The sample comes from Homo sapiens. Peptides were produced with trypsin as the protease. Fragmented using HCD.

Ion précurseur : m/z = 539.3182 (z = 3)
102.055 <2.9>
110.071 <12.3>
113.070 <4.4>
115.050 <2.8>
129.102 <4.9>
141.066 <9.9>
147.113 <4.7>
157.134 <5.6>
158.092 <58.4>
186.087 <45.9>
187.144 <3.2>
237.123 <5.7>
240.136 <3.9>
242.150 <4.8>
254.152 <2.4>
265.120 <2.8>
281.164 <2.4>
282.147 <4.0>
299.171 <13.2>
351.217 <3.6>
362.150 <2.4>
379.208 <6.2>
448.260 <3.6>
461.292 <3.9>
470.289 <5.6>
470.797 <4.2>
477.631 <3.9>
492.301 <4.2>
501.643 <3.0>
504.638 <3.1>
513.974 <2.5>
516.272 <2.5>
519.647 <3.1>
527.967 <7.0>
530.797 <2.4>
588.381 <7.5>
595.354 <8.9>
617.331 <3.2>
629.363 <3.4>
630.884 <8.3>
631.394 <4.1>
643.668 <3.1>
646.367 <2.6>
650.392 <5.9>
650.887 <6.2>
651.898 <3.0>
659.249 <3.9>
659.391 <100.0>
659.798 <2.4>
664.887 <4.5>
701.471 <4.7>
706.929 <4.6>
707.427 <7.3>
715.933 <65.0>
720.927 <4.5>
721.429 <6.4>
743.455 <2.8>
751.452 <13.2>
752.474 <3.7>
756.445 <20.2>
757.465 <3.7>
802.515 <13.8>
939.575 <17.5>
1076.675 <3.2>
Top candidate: NALGAIHHTISVRVK
Conf.: very strong
Monoisotopic mass: 1614.9318 Da
Source protein: Neuronal cell adhesion molecule (NRCAM, Q92823)
Residues: 344-358
Observed mass: 1614.933 Da
Residues the ladder does not order: I6-H7, S11-V14
Fragment matches: {"y12++": 659.391, "y13++": 715.933, "a2+": 158.092, "b2+": 186.087, "y8+": 939.575, "y7+": 802.515, "b3+": 299.171, "y14++": 751.452, "immonium H": 110.071, "y10++": 595.354, "y11++": 630.884, "y5+": 588.381, "y13-NH3++": 707.427, "internal GAIH": 379.208, "y12-H2O++": 650.392, "y8++": 470.289, "y1-H2O+": 129.102, "internal ALG": 242.150, "y1+": 147.113, "y6+": 701.471, "y13-H2O++": 706.929, "b3-NH3+": 282.147, "b3-H2O+": 281.164}